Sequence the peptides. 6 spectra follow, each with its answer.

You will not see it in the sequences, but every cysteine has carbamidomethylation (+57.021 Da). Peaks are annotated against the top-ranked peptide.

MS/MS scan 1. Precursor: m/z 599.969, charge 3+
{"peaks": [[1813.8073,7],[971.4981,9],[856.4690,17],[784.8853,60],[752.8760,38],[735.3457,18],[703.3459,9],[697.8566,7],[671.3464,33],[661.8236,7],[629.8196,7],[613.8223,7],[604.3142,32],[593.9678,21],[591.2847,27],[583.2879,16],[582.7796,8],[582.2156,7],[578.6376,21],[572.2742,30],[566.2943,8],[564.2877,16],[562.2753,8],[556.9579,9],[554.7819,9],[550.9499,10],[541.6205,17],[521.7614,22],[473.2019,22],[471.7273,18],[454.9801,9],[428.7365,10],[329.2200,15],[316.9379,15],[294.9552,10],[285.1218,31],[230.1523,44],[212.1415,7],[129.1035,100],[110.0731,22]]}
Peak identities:
ion	m/z
y(2)	285.1218
y(4)	473.2019
y(5)	572.2742
y(6)	671.3464
y(8)	856.4690
y(8)^2+	428.7365
y(9)	971.4981
y(10)^2+	554.7819
y(11)^2+	604.3142
y(12)^2+	661.8236
y(13)^2+	735.3457
y(14)^2+	784.8853
b(2)	230.1523
b(3)	329.2200
b(5)	591.2847
b(8)^2+	471.7273
b(10)^2+	564.2877
b(11)^2+	613.8223
y(13)-CH4SO^2+	703.3459
b(2)-H2O	212.1415
b(13)-H2O^2+	697.8566
precursor-CH4SO^3+	578.6376
precursor-H2O^3+	593.9678
imm H	110.0731
Sequences that fit: {"TKVM(ox)DVHDGKVVSTHE": "99%"}

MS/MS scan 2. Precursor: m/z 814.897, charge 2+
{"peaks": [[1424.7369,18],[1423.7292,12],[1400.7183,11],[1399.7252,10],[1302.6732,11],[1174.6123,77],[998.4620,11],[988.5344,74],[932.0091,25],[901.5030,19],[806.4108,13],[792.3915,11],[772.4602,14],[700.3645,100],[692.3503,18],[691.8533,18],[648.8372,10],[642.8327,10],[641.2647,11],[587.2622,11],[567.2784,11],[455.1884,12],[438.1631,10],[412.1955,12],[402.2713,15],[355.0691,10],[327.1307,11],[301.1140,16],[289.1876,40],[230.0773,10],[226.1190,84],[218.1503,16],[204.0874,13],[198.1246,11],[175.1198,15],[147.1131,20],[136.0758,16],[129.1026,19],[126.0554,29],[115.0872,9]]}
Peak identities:
ion	m/z
y(1)	147.1131
y(2)	218.1503
y(3)	289.1876
y(4)	402.2713
y(7)	772.4602
y(8)	901.5030
y(9)	988.5344
y(10)	1174.6123
y(11)	1302.6732
y(12)	1399.7252
y(12)^2+	700.3645
b(2)	230.0773
b(3)	327.1307
b(4)	455.1884
b(5)	641.2647
y(1)-H2O	129.1026
y(11)-H2O^2+	642.8327
y(12)-NH3^2+	691.8533
b(4)-NH3	438.1631
internal-PQ-CO	198.1246
internal-PQ	226.1190
internal-PQW	412.1955
y(12)-NH3^2+ isotope	692.3503
y(12) isotope	1400.7183
Sequences that fit: {"NDPQWSEEQLIAAK": "99%"}

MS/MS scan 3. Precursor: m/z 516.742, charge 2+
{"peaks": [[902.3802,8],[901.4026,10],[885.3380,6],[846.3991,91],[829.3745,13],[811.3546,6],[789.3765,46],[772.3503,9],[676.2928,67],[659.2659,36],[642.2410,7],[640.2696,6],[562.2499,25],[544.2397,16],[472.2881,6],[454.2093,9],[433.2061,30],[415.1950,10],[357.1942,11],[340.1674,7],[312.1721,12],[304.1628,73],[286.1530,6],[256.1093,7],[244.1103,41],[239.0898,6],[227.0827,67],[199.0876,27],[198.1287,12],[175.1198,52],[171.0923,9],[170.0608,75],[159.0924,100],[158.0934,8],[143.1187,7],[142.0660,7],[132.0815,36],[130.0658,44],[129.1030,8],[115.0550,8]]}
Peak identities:
ion	m/z
y(1)	175.1198
y(2)	304.1628
y(3)	433.2061
y(4)	562.2499
y(5)	676.2928
y(6)	789.3765
y(7)	846.3991
b(2)	244.1103
b(3)	357.1942
y(1)-NH3	158.0934
y(2)-H2O	286.1530
y(3)-H2O	415.1950
y(4)-H2O	544.2397
y(5)-NH3	659.2659
y(6)-NH3	772.3503
y(7)-NH3	829.3745
b(4)-NH3	454.2093
imm W	159.0924
Sequences that fit: {"WGLNEEER": "99%"}

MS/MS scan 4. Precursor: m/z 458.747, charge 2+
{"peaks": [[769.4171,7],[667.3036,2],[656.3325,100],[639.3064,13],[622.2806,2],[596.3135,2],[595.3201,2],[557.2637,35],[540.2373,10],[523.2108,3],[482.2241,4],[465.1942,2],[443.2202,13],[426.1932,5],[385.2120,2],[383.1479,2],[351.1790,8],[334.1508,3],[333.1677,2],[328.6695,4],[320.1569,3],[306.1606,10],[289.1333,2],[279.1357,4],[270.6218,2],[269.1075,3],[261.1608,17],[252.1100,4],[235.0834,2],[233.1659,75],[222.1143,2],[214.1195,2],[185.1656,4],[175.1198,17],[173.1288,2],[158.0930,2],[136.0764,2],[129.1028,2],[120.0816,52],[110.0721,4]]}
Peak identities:
ion	m/z
y(1)	175.1198
y(2)	306.1606
y(3)	443.2202
y(4)	557.2637
y(4)^2+	279.1357
y(5)	656.3325
y(5)^2+	328.6695
y(6)	769.4171
y(6)^2+	385.2120
b(2)	261.1608
y(1)-NH3	158.0930
y(2)-NH3	289.1333
y(3)-NH3	426.1932
y(4)-NH3	540.2373
y(4)-NH3^2+	270.6218
y(5)-NH3	639.3064
y(5)-NH3^2+	320.1569
a(2)	233.1659
internal-VN	214.1195
internal-NH	252.1100
internal-HM	269.1075
internal-VNH	351.1790
imm H	110.0721
imm F	120.0816
Sequences that fit: {"FIVNHMR": "99%"}

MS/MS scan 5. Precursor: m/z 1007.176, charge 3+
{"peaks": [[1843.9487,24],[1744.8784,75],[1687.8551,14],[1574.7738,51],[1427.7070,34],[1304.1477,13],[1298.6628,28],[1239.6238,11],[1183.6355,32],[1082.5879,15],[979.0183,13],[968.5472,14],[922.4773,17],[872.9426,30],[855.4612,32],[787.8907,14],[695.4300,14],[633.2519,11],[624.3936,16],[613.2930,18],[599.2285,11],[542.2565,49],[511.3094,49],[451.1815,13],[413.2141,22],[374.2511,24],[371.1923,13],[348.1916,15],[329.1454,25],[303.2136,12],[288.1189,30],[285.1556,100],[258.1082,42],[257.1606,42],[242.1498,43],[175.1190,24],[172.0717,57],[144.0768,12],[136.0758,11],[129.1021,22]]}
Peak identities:
ion	m/z
y(1)	175.1190
y(2)	303.2136
y(3)	374.2511
y(4)	511.3094
y(5)	624.3936
y(6)	695.4300
y(7)	855.4612
y(8)	968.5472
y(9)	1082.5879
y(10)	1183.6355
y(11)	1298.6628
y(12)	1427.7070
y(13)	1574.7738
y(13)^2+	787.8907
y(14)	1687.8551
y(15)	1744.8784
y(15)^2+	872.9426
y(16)	1843.9487
y(16)^2+	922.4773
y(17)^2+	979.0183
y(22)^2+	1239.6238
y(23)^2+	1304.1477
b(2)	172.0717
b(3)	285.1556
b(4)	413.2141
b(5)	542.2565
b(6)	613.2930
a(2)	144.0768
a(3)	257.1606
internal-LQ	242.1498
internal-QE	258.1082
internal-EAS	288.1189
internal-QEA	329.1454
internal-AYL	348.1916
internal-LQE	371.1923
internal-SEAY	451.1815
imm Y	136.0758
Sequences that fit: {"(carb)-GALQEASEAYLVGLFEDTNLCAIHAKR": "99%"}

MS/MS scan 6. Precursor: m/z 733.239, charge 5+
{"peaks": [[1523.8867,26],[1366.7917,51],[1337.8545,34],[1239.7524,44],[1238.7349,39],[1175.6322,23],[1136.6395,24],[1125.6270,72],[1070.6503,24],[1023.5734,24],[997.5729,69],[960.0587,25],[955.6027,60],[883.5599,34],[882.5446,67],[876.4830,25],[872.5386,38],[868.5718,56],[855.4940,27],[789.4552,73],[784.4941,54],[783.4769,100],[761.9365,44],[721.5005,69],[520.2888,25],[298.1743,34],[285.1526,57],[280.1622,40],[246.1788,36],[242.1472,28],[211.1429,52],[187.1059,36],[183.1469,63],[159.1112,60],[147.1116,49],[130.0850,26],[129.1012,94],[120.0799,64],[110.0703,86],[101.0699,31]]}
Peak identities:
ion	m/z
y(1)	147.1116
y(2)	246.1788
y(7)	783.4769
y(8)	882.5446
y(9)	997.5729
y(10)	1125.6270
y(11)	1238.7349
y(12)	1366.7917
y(14)^2+	761.9365
y(18)^2+	960.0587
b(6)	721.5005
b(7)	868.5718
b(8)	955.6027
b(16)^2+	872.5386
b(20)^2+	1070.6503
y(1)-H2O	129.1012
y(1)-NH3	130.0850
internal-SV-CO	159.1112
internal-PL-CO	183.1469
internal-SV	187.1059
internal-PL	211.1429
internal-QL	242.1472
internal-PLS-H2O	280.1622
internal-GVQ	285.1526
internal-PLS	298.1743
internal-PSVVH	520.2888
imm Q	101.0699
imm H	110.0703
imm F	120.0799
Sequences that fit: {"KPRLLLFSPSVVHLGVPLSVGVQLQDVPRGQVVK": "90%"}

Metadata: The sample was obtained from Homo sapiens. Note that fragmentation was by HCD.